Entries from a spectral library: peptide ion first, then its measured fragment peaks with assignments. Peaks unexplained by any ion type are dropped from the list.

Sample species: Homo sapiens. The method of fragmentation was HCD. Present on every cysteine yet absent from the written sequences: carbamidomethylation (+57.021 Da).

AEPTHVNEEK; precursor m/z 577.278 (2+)
129.102=27 (y1-H2O)
130.086=22 (y1-NH3)
147.113=37 (y1)
171.113=24 (int PT-CO)
173.092=100 (a2)
199.108=19 (int PT)
201.087=40 (b2)
237.135=22 (int HV)
244.093=16 (int NE)
258.145=39 (y2-H2O)
276.156=53 (y2)
318.156=12 (int PTH-H2O)
336.167=20 (int PTH)
366.178=11 (b7-H2O²⁺)
378.188=34 (y6²⁺)
428.711=23 (y7²⁺)
435.235=18 (int PTHV)
477.238=59 (y8²⁺)
519.241=50 (y4)
532.754=10 (y9-H2O²⁺)
549.279=11 (int PTHVN)
618.310=52 (y5)
678.320=22 (int PTHVNE)
755.369=59 (y6)
856.416=45 (y7)
953.469=65 (y8)
Posterior probability: 99%

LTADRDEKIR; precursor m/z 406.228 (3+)
175.119=16 (y1)
187.145=11 (a2)
215.140=4 (b2)
264.169=6 (y4-H2O²⁺)
288.204=4 (y2)
400.227=4 (prec-H2O³⁺)
408.739=17 (y6²⁺)
416.299=5 (y3)
457.740=2 (y7-NH3²⁺)
466.253=5 (y7²⁺)
492.767=3 (y8-H2O²⁺)
493.260=8 (y8-NH3²⁺)
501.771=65 (y8²⁺)
543.291=7 (y9-H2O²⁺)
543.786=12 (y9-NH3²⁺)
545.344=7 (y4)
552.296=100 (y9²⁺)
660.375=4 (y5)
672.334=4 (b6)
929.471=2 (b8)
Posterior probability: 99%

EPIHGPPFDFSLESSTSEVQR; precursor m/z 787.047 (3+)
101.072=19 (Q immonium)
102.056=28 (a1)
110.072=24 (H immonium)
120.082=100 (F immonium)
173.130=20 (int SL-CO)
175.120=54 (y1)
201.124=31 (int SL)
215.141=16 (int LE-CO)
235.109=16 (int FS)
243.135=19 (int LE)
402.248=17 (y3)
531.292=18 (y4)
603.288=18 (y11-NH3²⁺)
618.325=38 (y5)
719.373=41 (y6)
806.406=51 (y7)
857.430=22 (b8-H2O)
893.438=95 (y8)
972.463=31 (b9-H2O)
990.472=21 (b9)
1004.469=16 (y9-H2O)
1022.480=73 (y9)
1135.569=18 (y10)
1206.568=29 (b11-H2O)
Posterior probability: 99%

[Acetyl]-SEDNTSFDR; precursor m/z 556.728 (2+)
130.050=38 (b1)
175.119=43 (y1)
227.065=17 (int ED-H2O)
241.081=42 (b2-H2O)
245.076=24 (int ED)
290.144=32 (y2)
356.109=6 (b3-H2O)
437.214=35 (y3)
524.246=100 (y4)
589.203=8 (b5)
607.282=6 (y5-H2O)
625.294=61 (y5)
721.325=22 (y6-H2O)
722.310=30 (y6-NH3)
739.330=57 (y6)
836.353=20 (y7-H2O)
837.329=29 (y7-NH3)
854.358=75 (y7)
966.388=9 (y8-NH3)
Posterior probability: 99%